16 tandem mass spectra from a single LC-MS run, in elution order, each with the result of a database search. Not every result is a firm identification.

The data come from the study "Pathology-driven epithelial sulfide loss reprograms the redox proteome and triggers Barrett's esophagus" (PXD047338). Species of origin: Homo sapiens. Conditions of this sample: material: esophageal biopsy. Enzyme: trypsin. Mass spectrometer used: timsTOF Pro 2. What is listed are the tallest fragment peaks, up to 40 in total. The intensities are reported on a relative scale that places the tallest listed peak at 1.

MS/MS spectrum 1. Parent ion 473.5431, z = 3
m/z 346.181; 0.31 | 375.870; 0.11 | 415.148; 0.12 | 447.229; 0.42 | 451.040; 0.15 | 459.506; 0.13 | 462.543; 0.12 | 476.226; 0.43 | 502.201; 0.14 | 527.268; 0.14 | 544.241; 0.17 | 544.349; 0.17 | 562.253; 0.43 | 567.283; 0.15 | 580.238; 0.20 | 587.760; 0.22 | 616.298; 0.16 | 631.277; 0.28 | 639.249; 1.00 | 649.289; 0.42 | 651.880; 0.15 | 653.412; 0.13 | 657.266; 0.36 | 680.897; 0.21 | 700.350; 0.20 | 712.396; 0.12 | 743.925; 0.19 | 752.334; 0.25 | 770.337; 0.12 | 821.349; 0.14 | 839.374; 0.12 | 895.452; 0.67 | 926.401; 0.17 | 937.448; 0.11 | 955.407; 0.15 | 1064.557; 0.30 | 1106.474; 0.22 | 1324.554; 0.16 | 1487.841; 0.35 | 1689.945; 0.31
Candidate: ELNHM(+31.99)LSDTGNR
ID confidence: weak, 40%
Close rivals: something else (weak, 60%)
Matched peaks: 346.181 [y3], 447.229 [y4], 562.253 [y5], 649.289 [y6], 657.266 [b5], 770.337 [b6], 544.241 [y5-H2O], 631.277 [y6-H2O], 580.238 [y10-NH3 2+], 476.226 [b4-H2O], 639.249 [b5-H2O], 752.334 [b6-H2O], 839.374 [b7-H2O]

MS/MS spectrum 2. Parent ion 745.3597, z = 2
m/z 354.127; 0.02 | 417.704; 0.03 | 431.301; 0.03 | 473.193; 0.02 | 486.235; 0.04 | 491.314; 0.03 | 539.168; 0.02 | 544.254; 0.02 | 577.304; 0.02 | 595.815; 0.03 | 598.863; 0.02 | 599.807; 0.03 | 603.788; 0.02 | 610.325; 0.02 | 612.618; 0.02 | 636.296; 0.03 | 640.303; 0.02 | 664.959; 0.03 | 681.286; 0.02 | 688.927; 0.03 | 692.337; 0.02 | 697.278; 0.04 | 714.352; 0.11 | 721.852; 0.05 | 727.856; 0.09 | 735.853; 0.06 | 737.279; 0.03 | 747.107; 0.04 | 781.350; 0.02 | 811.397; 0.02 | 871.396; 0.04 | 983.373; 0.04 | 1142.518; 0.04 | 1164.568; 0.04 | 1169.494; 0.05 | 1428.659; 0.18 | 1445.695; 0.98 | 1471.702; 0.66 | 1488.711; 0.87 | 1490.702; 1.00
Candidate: no confident match

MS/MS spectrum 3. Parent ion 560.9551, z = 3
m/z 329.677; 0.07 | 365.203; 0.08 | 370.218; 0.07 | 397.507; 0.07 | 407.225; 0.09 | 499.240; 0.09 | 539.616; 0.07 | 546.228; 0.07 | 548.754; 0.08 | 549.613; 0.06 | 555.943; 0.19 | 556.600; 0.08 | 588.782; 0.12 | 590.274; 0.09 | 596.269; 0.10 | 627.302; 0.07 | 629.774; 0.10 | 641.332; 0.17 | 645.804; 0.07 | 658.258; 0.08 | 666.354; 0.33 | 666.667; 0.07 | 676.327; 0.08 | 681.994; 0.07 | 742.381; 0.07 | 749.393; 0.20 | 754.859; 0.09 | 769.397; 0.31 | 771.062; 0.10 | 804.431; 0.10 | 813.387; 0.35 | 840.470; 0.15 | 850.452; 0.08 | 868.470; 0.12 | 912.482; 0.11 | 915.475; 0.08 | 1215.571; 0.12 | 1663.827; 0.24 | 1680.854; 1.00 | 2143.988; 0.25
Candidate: QRVQEQVM(+15.99)M(+31.99)TVKR
ID confidence: very weak, 35%
Close rivals: something else (moderate, 65%)
Matched peaks: 666.354 [y5], 813.387 [y6], 912.482 [y7], 641.332 [b5], 769.397 [b6], 868.470 [b7], 749.393 [y6-CH4SO], 850.452 [b7-H2O], 499.240 [b8-H2O 2+], 1215.571 [b10-CH4SO], 840.470 [a7], 1680.854 [precursor]

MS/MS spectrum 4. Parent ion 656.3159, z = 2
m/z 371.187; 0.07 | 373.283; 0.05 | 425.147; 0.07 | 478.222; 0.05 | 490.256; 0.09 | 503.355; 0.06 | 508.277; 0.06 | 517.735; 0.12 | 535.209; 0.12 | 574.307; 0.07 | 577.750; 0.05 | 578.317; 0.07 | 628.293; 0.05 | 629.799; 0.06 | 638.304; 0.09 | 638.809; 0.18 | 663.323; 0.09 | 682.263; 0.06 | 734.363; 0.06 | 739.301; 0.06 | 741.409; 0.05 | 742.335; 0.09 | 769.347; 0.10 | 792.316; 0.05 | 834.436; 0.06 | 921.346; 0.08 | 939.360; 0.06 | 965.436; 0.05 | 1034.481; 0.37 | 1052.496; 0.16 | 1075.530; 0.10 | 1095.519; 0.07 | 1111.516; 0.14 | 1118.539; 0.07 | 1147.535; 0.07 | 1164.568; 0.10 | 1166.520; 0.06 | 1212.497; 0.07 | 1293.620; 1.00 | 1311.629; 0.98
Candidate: EAAEKEQELLK, carrying an aluminium ion in place of three protons (+23.958 Da) at an undetermined site
ID confidence: weak, 40%
Close rivals: something else (weak, 60%)
Matched peaks: 373.283 [y3], 682.263 [b6], 939.360 [b8], 741.409 [y6-H2O], 1164.568 [y10-H2O], 535.209 [b5-H2O], 792.316 [b7-H2O], 921.346 [b8-H2O], 1147.535 [b10-H2O], 1311.629 [precursor]

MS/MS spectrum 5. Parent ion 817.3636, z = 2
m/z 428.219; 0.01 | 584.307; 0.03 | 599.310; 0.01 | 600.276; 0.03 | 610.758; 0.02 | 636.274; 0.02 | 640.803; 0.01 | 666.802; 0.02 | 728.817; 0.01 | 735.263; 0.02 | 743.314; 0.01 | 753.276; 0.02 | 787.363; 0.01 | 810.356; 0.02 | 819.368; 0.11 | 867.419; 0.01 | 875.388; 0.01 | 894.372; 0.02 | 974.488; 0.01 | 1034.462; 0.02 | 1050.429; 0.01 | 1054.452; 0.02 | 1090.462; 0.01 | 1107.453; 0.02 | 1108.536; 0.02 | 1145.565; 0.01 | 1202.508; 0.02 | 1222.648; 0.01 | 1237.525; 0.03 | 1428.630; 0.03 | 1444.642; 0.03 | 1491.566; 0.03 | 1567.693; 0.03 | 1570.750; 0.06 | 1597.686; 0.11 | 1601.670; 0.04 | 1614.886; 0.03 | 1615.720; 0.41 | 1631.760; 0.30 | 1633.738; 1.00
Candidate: AVEVQGPSLESGDHGK plus an aluminium ion in place of three protons (+23.958 Da), site not determined
ID confidence: weak, 40%
Close rivals: something else (weak, 60%)
Matched peaks: 600.276 [y6], 753.276 [y7], 1050.429 [y10], 1107.453 [y11], 584.307 [b6], 1034.462 [b10], 735.263 [y7-H2O], 1633.738 [precursor]

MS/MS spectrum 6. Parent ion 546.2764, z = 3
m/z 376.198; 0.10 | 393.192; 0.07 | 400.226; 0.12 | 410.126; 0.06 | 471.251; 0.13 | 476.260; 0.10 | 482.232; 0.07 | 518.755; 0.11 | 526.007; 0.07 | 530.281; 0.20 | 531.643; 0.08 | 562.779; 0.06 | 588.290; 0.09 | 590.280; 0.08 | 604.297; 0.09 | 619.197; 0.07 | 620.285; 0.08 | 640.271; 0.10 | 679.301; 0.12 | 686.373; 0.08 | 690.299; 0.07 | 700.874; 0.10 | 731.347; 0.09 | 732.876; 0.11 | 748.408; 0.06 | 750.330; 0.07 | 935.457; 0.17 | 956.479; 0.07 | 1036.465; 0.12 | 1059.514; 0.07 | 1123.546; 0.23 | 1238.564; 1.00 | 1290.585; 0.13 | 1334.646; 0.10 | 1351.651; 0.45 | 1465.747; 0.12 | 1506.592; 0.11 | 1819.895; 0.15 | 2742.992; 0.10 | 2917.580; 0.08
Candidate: TALIN(+0.98)STGEEVAM(+15.99)RK
ID confidence: strong, 90%
Formula: C67H117N19O26S | Precursor mass error: -3.9 ppm | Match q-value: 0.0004 | Source protein: Prelamin-A/C (LMNA, P02545) | Protein positions: 528-542
Matched peaks: 935.457 [y8], 518.755 [y9 2+], 1123.546 [y10], 1238.564 [y11], 1351.651 [y12], 732.876 [y13 2+], 1334.646 [y12-NH3], 700.874 [y13-CH4SO 2+]

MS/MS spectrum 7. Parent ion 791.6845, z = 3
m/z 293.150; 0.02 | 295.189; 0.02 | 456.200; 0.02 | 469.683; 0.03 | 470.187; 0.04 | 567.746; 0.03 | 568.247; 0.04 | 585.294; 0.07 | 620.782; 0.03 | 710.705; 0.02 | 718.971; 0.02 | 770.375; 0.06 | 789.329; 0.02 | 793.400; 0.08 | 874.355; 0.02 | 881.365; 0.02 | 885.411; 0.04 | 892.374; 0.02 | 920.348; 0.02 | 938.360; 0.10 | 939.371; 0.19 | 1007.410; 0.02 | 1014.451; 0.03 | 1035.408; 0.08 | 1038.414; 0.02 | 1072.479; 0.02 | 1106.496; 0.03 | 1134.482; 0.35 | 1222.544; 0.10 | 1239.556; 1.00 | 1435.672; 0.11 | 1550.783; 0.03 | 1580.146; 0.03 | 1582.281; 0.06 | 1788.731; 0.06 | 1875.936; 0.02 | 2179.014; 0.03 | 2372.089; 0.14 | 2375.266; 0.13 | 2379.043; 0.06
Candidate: RM(+15.99)EDEGGFPVPQEN(+0.98)GQPESPR
ID confidence: strong, 90%
Formula: C98H149N29O38S | Precursor mass error: -0.9 ppm | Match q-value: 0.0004 | Source protein: Protein FAM83H (FAM83H, Q6ZRV2) | Protein positions: 980-1000
Matched peaks: 585.294 [y5], 293.150 [y5 2+], 770.375 [y7], 885.411 [y8], 1014.451 [y9], 1239.556 [y11], 1435.672 [y13], 938.360 [b8], 469.683 [b8 2+], 1035.408 [b9], 1134.482 [b10], 567.746 [b10 2+], 1788.731 [b16], 1222.544 [y11-NH3], 920.348 [b8-H2O], 470.187 [internal-PQEN(+0.98)]

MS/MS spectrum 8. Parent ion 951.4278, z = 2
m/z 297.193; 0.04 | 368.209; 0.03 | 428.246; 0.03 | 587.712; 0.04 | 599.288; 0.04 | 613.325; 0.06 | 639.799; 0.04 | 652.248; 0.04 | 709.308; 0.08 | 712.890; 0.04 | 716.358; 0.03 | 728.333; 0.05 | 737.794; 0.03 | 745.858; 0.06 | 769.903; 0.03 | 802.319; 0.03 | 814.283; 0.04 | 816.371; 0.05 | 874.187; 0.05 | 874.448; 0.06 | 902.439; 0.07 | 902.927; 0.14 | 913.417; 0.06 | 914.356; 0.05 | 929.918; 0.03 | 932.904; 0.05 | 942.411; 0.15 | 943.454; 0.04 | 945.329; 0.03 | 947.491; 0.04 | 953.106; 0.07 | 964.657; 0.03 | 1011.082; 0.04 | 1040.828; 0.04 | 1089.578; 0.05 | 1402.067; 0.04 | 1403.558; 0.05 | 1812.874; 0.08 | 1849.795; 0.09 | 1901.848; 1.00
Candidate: GGSLLAGGGGFGGGSLSGGGGS(+79.97)R
ID confidence: very weak, 20%
Close rivals: GGSLLAGGGGFGGGSLS(+79.97)GGGGSR (very weak, 20%); GGSLLAGGGGFGGGS(+79.97)LSGGGGSR (very weak, 10%); something else (weak, 50%)
Same sequence; the site is what is uncertain.
Matched peaks (first sequence): 914.356 [y10], 1403.558 [y17], 737.794 [y18 2+], 428.246 [b5], 613.325 [b8], 874.448 [b11], 902.439 [precursor-H3PO4 2+], 942.411 [precursor-H2O 2+]

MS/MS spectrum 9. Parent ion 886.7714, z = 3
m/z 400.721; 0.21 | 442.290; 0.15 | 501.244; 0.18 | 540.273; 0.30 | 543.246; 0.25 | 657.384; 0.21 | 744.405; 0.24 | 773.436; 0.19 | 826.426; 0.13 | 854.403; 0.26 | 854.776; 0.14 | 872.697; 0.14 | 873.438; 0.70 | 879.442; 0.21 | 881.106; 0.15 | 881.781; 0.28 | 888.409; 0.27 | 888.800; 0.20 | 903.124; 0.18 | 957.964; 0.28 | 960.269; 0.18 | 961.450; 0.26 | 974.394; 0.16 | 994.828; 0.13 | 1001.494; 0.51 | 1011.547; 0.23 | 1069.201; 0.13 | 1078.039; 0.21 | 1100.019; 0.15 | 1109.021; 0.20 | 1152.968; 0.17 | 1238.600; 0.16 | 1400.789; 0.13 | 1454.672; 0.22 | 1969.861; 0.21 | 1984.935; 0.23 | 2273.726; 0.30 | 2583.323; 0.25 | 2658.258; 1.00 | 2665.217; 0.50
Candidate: ANSALT(+79.97)PPKPESGLTLQESNTPGLR
ID confidence: very weak, 30%
Close rivals: ANSALTPPKPESGLT(+79.97)LQESNTPGLR (very weak, 10%); ANS(+79.97)ALTPPKPESGLTLQESNTPGLR (very weak, 10%); ANSALTPPKPES(+79.97)GLTLQESNTPGLR (very weak, 5%); something else (weak, 45%)
Same sequence; the site is what is uncertain.
Matched peaks (first sequence): 744.405 [y7], 873.438 [y8], 1001.494 [y9], 957.964 [b18 2+], 1109.021 [b21 2+], 540.273 [b6-H3PO4], 1984.935 [b19-NH3], 1100.019 [b21-H2O 2+], 881.106 [precursor-NH3 3+]

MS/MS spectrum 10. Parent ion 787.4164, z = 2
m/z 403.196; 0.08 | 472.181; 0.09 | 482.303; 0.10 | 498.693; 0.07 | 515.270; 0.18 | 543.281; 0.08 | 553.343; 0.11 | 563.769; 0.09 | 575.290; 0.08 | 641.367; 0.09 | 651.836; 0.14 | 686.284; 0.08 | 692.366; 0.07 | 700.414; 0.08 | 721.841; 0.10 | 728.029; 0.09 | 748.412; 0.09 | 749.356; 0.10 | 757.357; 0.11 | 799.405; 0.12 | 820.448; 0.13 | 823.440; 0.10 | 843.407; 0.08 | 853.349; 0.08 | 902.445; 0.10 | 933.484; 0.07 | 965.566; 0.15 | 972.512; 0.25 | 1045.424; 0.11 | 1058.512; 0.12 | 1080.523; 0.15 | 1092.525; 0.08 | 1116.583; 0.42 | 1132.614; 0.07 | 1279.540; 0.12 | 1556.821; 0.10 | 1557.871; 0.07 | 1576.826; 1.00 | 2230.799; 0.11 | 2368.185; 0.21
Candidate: GSSLLGSGGSAFAPPLR
ID confidence: strong, 90%
Formula: C69H112N20O22 | Precursor mass error: -4.9 ppm | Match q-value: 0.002 | Source protein: RelA-associated inhibitor (PPP1R13L, Q8WUF5) | Protein positions: 219-235 | Cleavage: one end was not made by the enzyme
Matched peaks: 482.303 [y4], 553.343 [y5], 700.414 [y6], 972.512 [y10], 1116.583 [y12], 515.270 [b6], 1092.525 [b13]

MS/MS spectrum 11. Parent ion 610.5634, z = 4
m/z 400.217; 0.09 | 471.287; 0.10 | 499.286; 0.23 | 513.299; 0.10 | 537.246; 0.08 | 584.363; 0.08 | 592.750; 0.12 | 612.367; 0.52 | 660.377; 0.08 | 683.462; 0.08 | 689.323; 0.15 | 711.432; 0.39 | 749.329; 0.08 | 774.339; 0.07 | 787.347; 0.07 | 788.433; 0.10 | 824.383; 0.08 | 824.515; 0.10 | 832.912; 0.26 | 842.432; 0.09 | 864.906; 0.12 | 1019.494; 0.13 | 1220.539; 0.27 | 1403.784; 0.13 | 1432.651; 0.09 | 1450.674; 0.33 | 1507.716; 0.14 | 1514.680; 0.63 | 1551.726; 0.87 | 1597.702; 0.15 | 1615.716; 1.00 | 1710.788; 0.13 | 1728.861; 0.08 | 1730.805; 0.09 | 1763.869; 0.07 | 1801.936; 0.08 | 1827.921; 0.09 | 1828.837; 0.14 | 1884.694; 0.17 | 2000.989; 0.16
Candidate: KGDVVIVLTGW(+31.99)RPGSGFTNTM(+15.99)R
ID confidence: very weak, 30%
Close rivals: KGDVVIVLTGW(+31.99)RP(+15.99)GSGFTNTMR (very weak, 5%); something else (moderate, 65%)
Same sequence; the site is what is uncertain.
Matched peaks (first sequence): 537.246 [y4], 1514.680 [y13], 1615.716 [y14], 864.906 [y15 2+], 400.217 [b4], 499.286 [b5], 612.367 [b6], 711.432 [b7], 824.515 [b8], 1801.936 [b17], 824.383 [y7-H2O], 1450.674 [y13-CH4SO], 749.329 [y13-NH3 2+], 1551.726 [y14-CH4SO], 1597.702 [y14-H2O], 1710.788 [y15-H2O], 1763.869 [y16-CH4SO], 471.287 [a5]

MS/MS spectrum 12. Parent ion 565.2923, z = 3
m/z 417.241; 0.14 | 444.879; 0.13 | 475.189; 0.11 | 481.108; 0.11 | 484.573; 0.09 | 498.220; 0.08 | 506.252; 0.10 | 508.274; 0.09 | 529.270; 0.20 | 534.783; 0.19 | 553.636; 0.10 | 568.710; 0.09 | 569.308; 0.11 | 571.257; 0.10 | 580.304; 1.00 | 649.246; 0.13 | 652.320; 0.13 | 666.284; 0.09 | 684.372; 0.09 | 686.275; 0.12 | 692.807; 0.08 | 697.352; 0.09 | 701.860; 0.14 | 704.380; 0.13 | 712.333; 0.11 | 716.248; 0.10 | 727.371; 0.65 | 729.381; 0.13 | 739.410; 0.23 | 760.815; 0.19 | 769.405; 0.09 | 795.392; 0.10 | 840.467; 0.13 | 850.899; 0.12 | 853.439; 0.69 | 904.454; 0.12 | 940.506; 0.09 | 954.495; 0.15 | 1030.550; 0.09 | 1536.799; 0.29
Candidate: GVDKEPLNLFYIER with an M+1 precursor
ID confidence: moderate, 80%
Close rivals: GVDKEPLN(+0.98)LFYIER (very weak, 5%)
The extra dalton could be deamidation or an isotope peak.
Source protein: Desmocollin-3 (DSC3, Q14574) | Protein positions: 177-190
Matched peaks (first sequence): 417.241 [y3], 580.304 [y4], 727.371 [y5], 840.467 [y6], 954.495 [y7], 1536.799 [y12], 529.270 [b5], 739.410 [b7], 853.439 [b8]

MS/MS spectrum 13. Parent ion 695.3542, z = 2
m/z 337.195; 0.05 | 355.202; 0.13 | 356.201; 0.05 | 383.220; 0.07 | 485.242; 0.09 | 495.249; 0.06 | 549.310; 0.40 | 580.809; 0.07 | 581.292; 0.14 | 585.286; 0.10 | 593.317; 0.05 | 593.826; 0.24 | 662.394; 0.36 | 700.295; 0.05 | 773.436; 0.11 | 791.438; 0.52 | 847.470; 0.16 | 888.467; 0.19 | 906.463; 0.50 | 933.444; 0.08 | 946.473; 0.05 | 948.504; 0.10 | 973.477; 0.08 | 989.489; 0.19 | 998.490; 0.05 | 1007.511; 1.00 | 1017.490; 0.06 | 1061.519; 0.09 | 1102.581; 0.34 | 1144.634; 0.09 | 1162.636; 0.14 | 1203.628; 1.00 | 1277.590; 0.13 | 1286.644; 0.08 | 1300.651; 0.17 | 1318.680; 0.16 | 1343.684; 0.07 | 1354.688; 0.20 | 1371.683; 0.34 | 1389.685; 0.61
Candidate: ADTLT(-18.01)DEINFLR
ID confidence: weak, 40%
Close rivals: ADT(-18.01)LTDEINFLR (very weak, 35%); something else (very weak, 25%)
Same sequence; the site is what is uncertain.
Matched peaks (first sequence): 549.310 [y4], 662.394 [y5], 791.438 [y6], 906.463 [y7], 989.489 [y8], 495.249 [y8 2+], 1102.581 [y9], 1203.628 [y10], 593.317 [y10-H2O 2+], 1300.651 [y11-H2O], 1389.685 [precursor]

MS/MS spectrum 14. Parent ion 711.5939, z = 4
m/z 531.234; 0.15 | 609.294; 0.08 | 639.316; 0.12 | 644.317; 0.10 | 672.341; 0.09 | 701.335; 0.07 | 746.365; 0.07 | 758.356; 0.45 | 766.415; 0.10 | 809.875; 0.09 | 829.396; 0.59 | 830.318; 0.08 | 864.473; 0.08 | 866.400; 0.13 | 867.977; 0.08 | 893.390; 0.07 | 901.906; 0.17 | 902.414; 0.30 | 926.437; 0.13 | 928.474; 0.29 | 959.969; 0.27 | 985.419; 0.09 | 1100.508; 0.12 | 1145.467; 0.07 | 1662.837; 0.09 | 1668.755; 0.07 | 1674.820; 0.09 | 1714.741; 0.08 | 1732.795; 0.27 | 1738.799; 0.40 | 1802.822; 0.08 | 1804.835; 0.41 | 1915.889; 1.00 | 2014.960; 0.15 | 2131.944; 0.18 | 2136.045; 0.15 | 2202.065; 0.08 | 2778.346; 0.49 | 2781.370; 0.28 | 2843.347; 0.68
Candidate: HM(+15.99)VFLGGAVLADIMKDKDNFWM(+31.99)TR
ID confidence: very weak, 15%
Close rivals: HM(+15.99)VFLGGAVLADIM(+31.99)KDKDNFWMTR (very weak, 10%); HM(+15.99)VFLGGAVLADIMKDKDNFW(+31.99)MTR (very weak, 10%); something else (moderate, 65%)
Same sequence; the site is what is uncertain.
Matched peaks (first sequence): 866.400 [y13 2+], 1802.822 [y14], 901.906 [y14 2+], 1915.889 [y15], 639.316 [y15 3+], 2014.960 [y16], 672.341 [y16 3+], 1100.508 [y19 2+], 531.234 [b4], 644.317 [b5], 701.335 [b6], 758.356 [b7], 829.396 [b8], 928.474 [b9], 1714.741 [y13-NH3], 893.390 [y14-NH3 2+], 2202.065 [b20-NH3], 2843.347 [precursor], 902.414 [y14 2+ M+1]

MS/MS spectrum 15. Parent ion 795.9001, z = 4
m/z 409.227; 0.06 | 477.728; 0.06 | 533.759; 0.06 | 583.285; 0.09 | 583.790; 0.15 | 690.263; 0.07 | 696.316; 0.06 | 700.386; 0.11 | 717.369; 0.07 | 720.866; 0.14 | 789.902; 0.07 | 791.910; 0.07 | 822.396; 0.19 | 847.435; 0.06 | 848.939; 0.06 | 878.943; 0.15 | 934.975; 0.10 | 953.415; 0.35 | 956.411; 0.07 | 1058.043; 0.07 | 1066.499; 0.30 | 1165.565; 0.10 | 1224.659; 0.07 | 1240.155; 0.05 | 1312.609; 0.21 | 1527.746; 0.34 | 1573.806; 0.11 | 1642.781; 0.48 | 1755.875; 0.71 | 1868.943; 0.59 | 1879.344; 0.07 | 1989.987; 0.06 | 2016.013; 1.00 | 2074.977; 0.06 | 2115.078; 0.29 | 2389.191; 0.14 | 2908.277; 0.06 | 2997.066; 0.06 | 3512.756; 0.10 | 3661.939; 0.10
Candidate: PPAVESDAADIVFLIDSSEGVRPDGFAHIR
ID confidence: strong, 90%
Formula: C141H218N38O46 | Precursor mass error: -5.5 ppm | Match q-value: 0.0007 | Source protein: Collagen alpha-3(VI) chain (COL6A3, P12111) | Protein positions: 1427-1456 | Cleavage: one end was not made by the enzyme
Matched peaks: 700.386 [y6], 1224.659 [y11], 720.866 [y13 2+], 1527.746 [y14], 1642.781 [y15], 1755.875 [y16], 1868.943 [y17], 934.975 [y17 2+], 2016.013 [y18], 2115.078 [y19], 1058.043 [y19 2+], 696.316 [b7], 953.415 [b10], 1066.499 [b11], 1165.565 [b12]

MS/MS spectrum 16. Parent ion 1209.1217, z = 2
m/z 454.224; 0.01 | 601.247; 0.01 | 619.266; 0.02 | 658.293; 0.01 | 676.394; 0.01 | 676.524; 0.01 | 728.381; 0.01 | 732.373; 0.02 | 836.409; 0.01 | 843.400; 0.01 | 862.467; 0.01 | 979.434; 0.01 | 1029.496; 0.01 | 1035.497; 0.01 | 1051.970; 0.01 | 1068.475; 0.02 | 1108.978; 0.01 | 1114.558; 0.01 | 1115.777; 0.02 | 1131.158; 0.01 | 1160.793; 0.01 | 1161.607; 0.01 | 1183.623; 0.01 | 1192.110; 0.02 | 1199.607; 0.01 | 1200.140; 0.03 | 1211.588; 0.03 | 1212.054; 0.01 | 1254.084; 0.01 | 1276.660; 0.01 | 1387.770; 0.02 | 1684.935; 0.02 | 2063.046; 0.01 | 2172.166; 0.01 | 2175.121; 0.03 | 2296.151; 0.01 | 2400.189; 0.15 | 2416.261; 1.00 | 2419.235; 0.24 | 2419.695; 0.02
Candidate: QLTEM(+15.99)LPSILNQLGADSLTSLR with an M+1 precursor
ID confidence: weak, 40%
Close rivals: something else (weak, 60%)
Matched peaks: 676.394 [y6], 862.467 [y8], 1387.770 [y13], 1684.935 [y16], 2175.121 [y20], 619.266 [b5], 732.373 [b6], 454.224 [b4-H2O], 1200.140 [precursor-NH3 2+]